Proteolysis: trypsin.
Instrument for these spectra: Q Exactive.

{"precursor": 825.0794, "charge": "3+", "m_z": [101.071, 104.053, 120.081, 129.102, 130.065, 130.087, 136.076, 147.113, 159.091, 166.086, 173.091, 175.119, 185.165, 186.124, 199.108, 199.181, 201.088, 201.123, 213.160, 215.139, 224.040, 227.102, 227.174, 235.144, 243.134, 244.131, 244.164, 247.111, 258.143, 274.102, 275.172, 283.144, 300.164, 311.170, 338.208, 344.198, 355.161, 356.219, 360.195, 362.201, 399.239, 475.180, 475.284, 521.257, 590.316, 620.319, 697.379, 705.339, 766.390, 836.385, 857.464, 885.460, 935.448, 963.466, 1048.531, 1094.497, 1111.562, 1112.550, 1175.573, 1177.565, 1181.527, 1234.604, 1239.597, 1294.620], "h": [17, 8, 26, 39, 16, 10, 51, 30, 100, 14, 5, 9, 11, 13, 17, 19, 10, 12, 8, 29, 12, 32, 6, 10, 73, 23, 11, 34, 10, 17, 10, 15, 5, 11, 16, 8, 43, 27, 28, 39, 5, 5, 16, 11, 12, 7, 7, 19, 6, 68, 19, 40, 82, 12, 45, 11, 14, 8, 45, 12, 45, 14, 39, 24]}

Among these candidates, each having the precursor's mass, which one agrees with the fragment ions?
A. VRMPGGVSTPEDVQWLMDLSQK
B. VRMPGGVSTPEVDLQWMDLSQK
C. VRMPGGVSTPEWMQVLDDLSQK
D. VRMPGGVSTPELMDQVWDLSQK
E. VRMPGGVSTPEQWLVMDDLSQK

VRMPGGVSTPEQWLVMDDLSQK, candidate E. Matching b and y ions: 8 for A, 8 for B, 9 for C, 8 for D and 15 for E.

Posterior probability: 0.99
Fragment ions: 101.071 -> imm(Q), 104.053 -> imm(M), 120.081 -> b2-NH3++, 129.102 -> y1-H2O, 130.087 -> y1-NH3, 147.113 -> y1, 159.091 -> imm(W), 173.091 -> y3-NH3++, 185.165 -> internal-LV-CO, 199.108 -> internal-TP, 201.123 -> internal-LS, 213.160 -> internal-LV, 227.102 -> internal-PE, 244.131 -> internal-GVS, 258.143 -> y2-NH3, 275.172 -> y2, 311.170 -> internal-PGGV, 344.198 -> y3-H2O, 355.161 -> internal-PEQ, 362.201 -> y3, 399.239 -> internal-WLV, 475.284 -> y4, 590.316 -> y5, 620.319 -> b12++, 697.379 -> b7, 705.339 -> y6, 766.390 -> b8-H2O, 836.385 -> y7, 857.464 -> a9, 885.460 -> b9, 935.448 -> y8, 1048.531 -> y9, 1111.562 -> b11, 1234.604 -> y10, 1239.597 -> b12